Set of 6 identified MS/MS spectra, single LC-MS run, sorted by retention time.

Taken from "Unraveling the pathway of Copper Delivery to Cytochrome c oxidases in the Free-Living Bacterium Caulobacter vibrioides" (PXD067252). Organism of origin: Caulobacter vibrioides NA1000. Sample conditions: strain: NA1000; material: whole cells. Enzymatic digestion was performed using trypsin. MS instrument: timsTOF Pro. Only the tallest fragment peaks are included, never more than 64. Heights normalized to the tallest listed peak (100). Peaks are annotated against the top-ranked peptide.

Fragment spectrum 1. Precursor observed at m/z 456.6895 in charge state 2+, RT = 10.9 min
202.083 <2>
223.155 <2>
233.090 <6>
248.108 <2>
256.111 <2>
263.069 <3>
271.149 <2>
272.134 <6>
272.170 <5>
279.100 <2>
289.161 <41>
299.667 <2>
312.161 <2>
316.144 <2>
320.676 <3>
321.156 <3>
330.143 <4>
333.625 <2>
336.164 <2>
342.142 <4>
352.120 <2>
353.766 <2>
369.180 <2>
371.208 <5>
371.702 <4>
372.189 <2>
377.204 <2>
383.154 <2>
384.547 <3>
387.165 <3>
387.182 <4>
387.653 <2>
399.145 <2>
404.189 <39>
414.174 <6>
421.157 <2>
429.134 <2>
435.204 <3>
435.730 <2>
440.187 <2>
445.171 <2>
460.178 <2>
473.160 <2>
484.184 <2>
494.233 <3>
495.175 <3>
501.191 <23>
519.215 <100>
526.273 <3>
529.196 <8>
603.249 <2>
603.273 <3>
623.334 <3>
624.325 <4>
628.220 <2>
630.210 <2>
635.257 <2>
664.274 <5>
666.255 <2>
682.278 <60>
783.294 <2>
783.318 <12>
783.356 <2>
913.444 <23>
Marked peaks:
289.161  y2 +NR
404.189  y3 +D
519.215  y4 +D
682.278  y5 +Y
271.149  y2-H2O
272.134  y2-NH3
387.165  y3-NH3
664.274  y5-H2O
279.100  int(YD)
495.175  int(TYDD)
Possible sequences: {"ETYDDNR": "99%"}
Mods: none
Mass error: +2.6 ppm
Explained intensity: 56%
Bonds covered: 4 of 6
Precursor neutral mass: 911.364 Da
Order not fixed by the main ion series: E1-T2, N6-R7

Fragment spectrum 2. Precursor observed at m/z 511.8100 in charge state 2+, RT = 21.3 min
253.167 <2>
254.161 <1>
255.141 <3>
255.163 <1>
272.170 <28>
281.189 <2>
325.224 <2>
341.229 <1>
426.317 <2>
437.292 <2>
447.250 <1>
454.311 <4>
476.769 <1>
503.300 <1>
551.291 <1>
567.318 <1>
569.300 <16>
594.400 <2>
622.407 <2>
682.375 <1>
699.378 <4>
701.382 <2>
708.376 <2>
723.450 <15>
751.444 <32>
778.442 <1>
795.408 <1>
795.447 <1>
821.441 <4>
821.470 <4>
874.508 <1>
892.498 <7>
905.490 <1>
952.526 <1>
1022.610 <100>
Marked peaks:
272.170  y2 +PR
569.300  y5 +PAE
454.311  b4
622.407  b6 +PA
751.444  b7 +E
254.161  y2-H2O
255.141  y2-NH3
551.291  y5-H2O
708.376  y6-NH3
892.498  y8-NH3
426.317  a4
723.450  a7
1022.610  precursor
341.229  int(ALR)
Possible sequences: {"IALRPAEPR": "90%"}
Mods: none
Mass error: +2.1 ppm
Explained intensity: 85%
Bonds covered: 3 of 8
Precursor neutral mass: 1021.605 Da
Order not fixed by the main ion series: I1-R4, P5-A6, P8-R9

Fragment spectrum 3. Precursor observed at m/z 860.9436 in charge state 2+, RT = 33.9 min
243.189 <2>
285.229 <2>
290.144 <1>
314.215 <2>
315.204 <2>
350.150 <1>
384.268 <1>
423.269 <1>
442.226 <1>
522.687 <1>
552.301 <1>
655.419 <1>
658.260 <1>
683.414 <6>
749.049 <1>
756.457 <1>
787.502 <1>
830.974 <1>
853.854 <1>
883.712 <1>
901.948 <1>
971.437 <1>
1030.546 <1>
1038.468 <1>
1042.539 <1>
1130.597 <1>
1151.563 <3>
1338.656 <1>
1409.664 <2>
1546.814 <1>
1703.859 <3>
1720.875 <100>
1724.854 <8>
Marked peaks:
290.144  y2 +DR
1038.468  y8
1151.563  y9 +I
384.268  b4
683.414  b7 +GEI
1042.539  b10 +TEE
423.269  b5-H2O
285.229  a3
1720.875  precursor
Possible sequences: {"KLAAGEITEEEFIDR": "90%"}
Mods: none
Mass error: +2.7 ppm
Explained intensity: 75%
Bonds covered: 5 of 14
Precursor neutral mass: 1719.873 Da
Order not fixed by the main ion series: K1-A4, G5-E6, T8-E10, E11-I13, D14-R15

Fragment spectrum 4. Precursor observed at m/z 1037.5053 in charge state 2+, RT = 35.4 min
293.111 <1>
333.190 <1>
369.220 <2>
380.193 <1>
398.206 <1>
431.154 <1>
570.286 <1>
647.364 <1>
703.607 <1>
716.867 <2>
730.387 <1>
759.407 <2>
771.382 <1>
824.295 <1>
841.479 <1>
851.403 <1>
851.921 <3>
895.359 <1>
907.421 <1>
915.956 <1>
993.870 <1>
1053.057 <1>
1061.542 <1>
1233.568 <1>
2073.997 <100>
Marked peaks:
333.190  y3 +TGR
759.407  y7
1233.568  y11
716.867  y13++ +KA
851.403  y16++ +PGD
2073.997  precursor
Possible sequences: {"MLQPGDKAPDFDLPTDTGR": "90%"}
Mods: none
Mass error: +5.9 ppm
Explained intensity: 81%
Bonds covered: 5 of 18
Precursor neutral mass: 2072.996 Da
Order not fixed by the main ion series: M1-Q3, P4-D6, K7-A8, P9-D12, L13-D16, T17-R19

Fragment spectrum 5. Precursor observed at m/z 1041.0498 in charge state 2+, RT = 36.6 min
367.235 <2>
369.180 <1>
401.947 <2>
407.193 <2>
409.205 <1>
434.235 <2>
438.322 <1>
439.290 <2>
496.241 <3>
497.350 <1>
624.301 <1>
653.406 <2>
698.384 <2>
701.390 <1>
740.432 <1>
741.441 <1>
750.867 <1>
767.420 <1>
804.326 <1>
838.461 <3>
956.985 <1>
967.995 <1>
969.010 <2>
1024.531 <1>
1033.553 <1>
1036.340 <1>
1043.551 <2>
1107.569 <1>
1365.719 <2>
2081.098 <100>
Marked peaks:
409.205  y3 +FDK
496.241  y4 +S
1365.719  y12
407.193  b3 +DYK
967.995  b17++
698.384  b6-H2O
2081.098  precursor
Possible sequences: {"DYKPIVYPKPDGVISFDK": "90%"}
Mods: none
Mass error: -1.5 ppm
Explained intensity: 76%
Bonds covered: 5 of 17
Precursor neutral mass: 2080.085 Da
Order not fixed by the main ion series: D1-K3, P4-V6, Y7-I14, F16-D17

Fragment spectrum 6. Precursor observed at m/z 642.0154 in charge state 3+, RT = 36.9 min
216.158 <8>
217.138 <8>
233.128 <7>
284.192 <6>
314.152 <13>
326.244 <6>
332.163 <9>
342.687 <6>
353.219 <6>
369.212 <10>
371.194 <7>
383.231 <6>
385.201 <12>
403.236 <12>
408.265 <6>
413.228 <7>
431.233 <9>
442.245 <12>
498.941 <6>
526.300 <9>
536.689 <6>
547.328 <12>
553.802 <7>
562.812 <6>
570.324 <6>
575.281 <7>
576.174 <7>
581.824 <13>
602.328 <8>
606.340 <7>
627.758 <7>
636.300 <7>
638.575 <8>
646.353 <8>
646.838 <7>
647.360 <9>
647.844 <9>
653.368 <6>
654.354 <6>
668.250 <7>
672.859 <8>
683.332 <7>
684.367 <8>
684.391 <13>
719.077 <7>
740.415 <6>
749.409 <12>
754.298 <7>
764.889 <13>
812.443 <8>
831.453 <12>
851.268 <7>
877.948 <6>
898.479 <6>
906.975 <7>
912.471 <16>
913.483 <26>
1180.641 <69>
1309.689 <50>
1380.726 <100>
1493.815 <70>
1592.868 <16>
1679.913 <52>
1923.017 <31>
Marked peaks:
547.328  y5
684.367  y6 +H
342.687  y6++
812.443  y7 +Q
913.483  y8 +T
1180.641  y11 +GPL
1309.689  y12 +E
1380.726  y13 +A
1493.815  y14 +L
1592.868  y15 +V
1679.913  y16 +S
332.163  b3 +LMS
431.233  b4 +V
898.479  b9
553.802  y10-NH3++
581.824  y11-H2O++
646.353  y12-H2O++
646.838  y12-NH3++
831.453  y16-H2O++
314.152  b3-H2O
413.228  b4-H2O
526.300  b5-H2O
217.138  a2
403.236  a4
369.212  int(GPLT)
371.194  int(LAEG)
Possible sequences: {"LMSVLAEGPLTQHTAVTR": "99%"}
Mods: none
Mass error: -0.2 ppm
Explained intensity: 63%
Bonds covered: 11 of 17
Precursor neutral mass: 1923.024 Da
Order not fixed by the main ion series: L1-M2, G8-P9, T14-R18